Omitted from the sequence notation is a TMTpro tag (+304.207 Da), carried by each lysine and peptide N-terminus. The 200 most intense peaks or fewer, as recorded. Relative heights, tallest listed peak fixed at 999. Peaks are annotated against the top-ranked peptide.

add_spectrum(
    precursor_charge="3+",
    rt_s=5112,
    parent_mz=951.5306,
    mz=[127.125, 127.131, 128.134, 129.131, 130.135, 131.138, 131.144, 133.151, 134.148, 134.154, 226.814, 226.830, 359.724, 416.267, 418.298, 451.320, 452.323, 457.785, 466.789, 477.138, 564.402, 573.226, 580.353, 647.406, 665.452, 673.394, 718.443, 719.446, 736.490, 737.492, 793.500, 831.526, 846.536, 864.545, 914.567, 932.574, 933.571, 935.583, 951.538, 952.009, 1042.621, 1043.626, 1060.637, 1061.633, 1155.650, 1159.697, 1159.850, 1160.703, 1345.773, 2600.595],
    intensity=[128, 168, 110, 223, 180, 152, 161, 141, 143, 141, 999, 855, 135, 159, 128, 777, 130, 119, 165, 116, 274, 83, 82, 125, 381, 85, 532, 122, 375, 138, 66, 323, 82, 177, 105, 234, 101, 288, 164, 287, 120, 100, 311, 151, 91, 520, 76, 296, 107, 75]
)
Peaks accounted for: 451.320 is y(1)+ +K, 564.402 is y(2)+ +I, 665.452 is y(3)+ +T, 736.490 is y(4)+ +A, 864.545 is y(5)+ +Q, 935.583 is y(6)+ +A, 418.298 is b(1)+ +L, 647.406 is b(3)+ +TQ, 718.443 is b(4)+ +A, 831.526 is b(5)+ +L, 932.574 is b(6)+ +T, 1060.637 is b(7)+ +Q, 1159.697 is b(8)+ +V, 1345.773 is b(9)+ +W, 846.536 is y(5)-H2O+, 914.567 is b(6)-H2O+, 1042.621 is b(7)-H2O+, 127.125 is tag reporter, 127.131 is tag reporter, 128.134 is tag reporter, 129.131 is tag reporter, 130.135 is tag reporter, 131.138 is tag reporter, 131.144 is tag reporter, 133.151 is tag reporter, 134.148 is tag reporter, 134.154 is tag reporter, 452.323 is y(1)+ isotope, 719.446 is b(4)+ isotope, 737.492 is y(4)+ isotope, 933.571 is b(6)+ isotope, 1043.626 is b(7)-H2O+ isotope, 1061.633 is b(7)+ isotope, 1160.703 is b(8)+ isotope
Leading candidate: LTQALTQVWGTDNNAAQATIK 99%
PTMs: only the fixed ones; Calculated mass: 2851.5689 Da; Matched intensity: 68%; Backbone bonds with an ion: 14 of 20; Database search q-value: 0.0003; Protein match: N-acetylmuramoyl-L-alanine amidase (amiC, Q6MJS0); Taxon: Bdellovibrio bacteriovorus; Neutral mass: 2851.570 Da; Order not fixed by the main ion series: T2-Q3, G10-A15

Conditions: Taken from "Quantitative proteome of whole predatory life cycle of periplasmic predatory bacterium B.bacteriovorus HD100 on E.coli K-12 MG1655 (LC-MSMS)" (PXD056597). Sample source (organism): Bdellovibrio bacteriovorus HD100. Enzyme used for proteolysis: trypsin. Spectra from Orbitrap Fusion Lumos.